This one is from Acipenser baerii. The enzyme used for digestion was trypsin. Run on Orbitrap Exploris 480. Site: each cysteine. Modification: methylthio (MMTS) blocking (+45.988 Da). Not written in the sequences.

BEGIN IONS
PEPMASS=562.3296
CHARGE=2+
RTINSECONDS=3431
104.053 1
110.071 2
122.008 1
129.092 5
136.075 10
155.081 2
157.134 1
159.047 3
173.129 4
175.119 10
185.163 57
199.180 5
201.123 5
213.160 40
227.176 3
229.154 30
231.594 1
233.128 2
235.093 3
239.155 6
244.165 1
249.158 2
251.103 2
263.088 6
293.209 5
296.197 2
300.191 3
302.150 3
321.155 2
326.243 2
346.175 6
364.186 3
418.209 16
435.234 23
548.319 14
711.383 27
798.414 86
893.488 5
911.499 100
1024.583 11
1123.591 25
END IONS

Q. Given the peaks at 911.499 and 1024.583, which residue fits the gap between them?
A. Measured gap 113.084 versus residue mass 113.084: a match to leucine or isoleucine (L/I).

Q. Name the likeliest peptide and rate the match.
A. VLLSYIPYR, near certain

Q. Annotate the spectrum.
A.
m/z 136.075: imm. Y
m/z 173.129: int LS-CO
m/z 175.119: y1
m/z 185.163: a2
m/z 199.180: int LL-CO
m/z 201.123: int LS
m/z 213.160: b2
m/z 227.176: int LL
m/z 251.103: int SY
m/z 321.155: y2-NH3
m/z 326.243: b3
m/z 346.175: int LSY-H2O
m/z 364.186: int LSY
m/z 418.209: y3-NH3
m/z 435.234: y3
m/z 548.319: y4
m/z 711.383: y5
m/z 798.414: y6
m/z 893.488: y7-H2O
m/z 911.499: y7
m/z 1024.583: y8

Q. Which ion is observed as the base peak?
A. Ion: y7. m/z: 911.499. Corresponds to the last 7 residues (LSYIPYR), charge 1+.

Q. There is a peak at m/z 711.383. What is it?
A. m/z 711.383 represents y5, namely the last 5 residues (YIPYR), charge 1+.